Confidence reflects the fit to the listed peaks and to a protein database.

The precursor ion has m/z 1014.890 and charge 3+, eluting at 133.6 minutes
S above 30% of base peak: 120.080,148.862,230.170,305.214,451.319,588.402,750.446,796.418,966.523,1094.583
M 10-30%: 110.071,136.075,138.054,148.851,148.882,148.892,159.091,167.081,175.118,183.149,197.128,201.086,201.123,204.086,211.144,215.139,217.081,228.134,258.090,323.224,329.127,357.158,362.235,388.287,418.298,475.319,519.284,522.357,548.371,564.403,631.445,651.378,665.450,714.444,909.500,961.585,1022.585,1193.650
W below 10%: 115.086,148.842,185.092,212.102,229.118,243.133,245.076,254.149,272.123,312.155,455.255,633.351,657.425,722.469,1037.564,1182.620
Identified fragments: 451.319 y1+ +K[TMTpro], 564.403 y2+ +I, 665.450 y3+ +T, 1022.585 y6+ +PME, 1182.620 y7+ +C[Carbamidomethyl], 362.235 b1+ +[TMTpro]-G, 475.319 b2+ +L, 588.402 b3+ +L, 796.418 b5+ +C[Trioxidation]G, 909.500 b6+ +L, 966.523 b7+ +G, 1037.564 b8+ +A, 1094.583 b9+ +G, 1193.650 b10+ +V, 228.134 internal GLG, 272.123 internal AEA, 357.158 internal VC[Carbamidomethyl]P, 305.214 cleaved tag
Shortlist: {"[TMTpro]-GLLC[Trioxidation]GLGAGVAEAVVVVC[Carbamidomethyl]PMETIK[TMTpro]": "90%"}
Share of listed intensity explained: 38%
Bond coverage: 14 of 23
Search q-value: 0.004
Protein: Tricarboxylate transport protein, mitochondrial (Slc25a1, Q8JZU2)
Location: 124-147
Protein's organism: Mus musculus
Measured neutral mass: 3041.648 Da

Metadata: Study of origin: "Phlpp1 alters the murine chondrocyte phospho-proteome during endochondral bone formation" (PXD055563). Organism of origin: Mus musculus. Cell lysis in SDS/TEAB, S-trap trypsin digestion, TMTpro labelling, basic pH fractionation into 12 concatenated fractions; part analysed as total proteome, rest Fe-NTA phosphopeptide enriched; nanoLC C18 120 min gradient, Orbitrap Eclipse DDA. Recorded for this sample: material: chondrocytes; extract: total protein (unenriched); fraction: 12. Digestion of the proteins employed trypsin.